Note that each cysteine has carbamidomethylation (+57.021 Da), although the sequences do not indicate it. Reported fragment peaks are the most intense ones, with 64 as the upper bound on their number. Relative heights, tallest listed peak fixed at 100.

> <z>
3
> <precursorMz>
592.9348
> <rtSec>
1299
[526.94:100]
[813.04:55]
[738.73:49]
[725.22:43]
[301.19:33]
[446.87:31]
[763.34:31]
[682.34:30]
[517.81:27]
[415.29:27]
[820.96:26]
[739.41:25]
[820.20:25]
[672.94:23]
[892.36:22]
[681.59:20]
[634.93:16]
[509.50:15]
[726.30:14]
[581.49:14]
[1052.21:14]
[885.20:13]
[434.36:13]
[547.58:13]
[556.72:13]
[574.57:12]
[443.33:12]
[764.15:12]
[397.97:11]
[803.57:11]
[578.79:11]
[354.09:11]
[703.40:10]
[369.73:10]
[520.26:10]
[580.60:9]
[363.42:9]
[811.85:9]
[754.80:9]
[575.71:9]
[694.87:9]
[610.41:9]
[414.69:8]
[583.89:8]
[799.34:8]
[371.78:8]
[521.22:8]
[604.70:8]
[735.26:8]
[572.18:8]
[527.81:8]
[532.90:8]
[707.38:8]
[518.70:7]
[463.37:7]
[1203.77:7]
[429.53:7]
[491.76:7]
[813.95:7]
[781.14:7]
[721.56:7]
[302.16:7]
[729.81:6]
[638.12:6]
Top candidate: HYAHTDCPGHADYVK(+6.02) (very high)
Molecular formula: C71[13C]6H107N23O24S | Monoisotopic mass: 1775.7781 Da | Precursor mass error: +2.5 ppm | Source protein: Elongation factor Tu, mitochondrial (Tufm, Q8BFR5) | Protein positions: 121-135 | Species: Mus musculus | Measured neutral mass: 1775.783 Da | Order taken from the database: H10-D12
Peak labels:
- 301.19: b2
- 363.42: b6++
- 369.73: y6++
- 415.29: y3
- 434.36: b7-H2O++
- 443.33: b7++
- 446.87: y8++
- 491.76: b8++
- 509.50: b13+++ or b4
- 520.26: b9++
- 526.94: y9++
- 610.41: b5
- 634.93: y11++
- 672.94: b12-H2O++
- 703.40: y12++
- 707.38: b6-H2O
- 725.22: b6
- 726.30: b6 M+1
- 729.81: y13-H2O++
- 738.73: y13++
- 763.34: b13++
- 813.04: b14++
- 820.20: y14++
- 885.20: b7
- 892.36: y8

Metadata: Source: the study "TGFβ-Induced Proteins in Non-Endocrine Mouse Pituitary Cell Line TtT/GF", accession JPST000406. Derived from Mus musculus. Recorded for this sample: strain: TtT/GF; material: cultured cells; silac mix: vehicle (light) and TGFβ (heavy); fraction: fraction 13. Digestion: trypsin. The instrument used was LTQ Orbitrap. Fragment masses are of low resolution, good to about 0.5 m/z.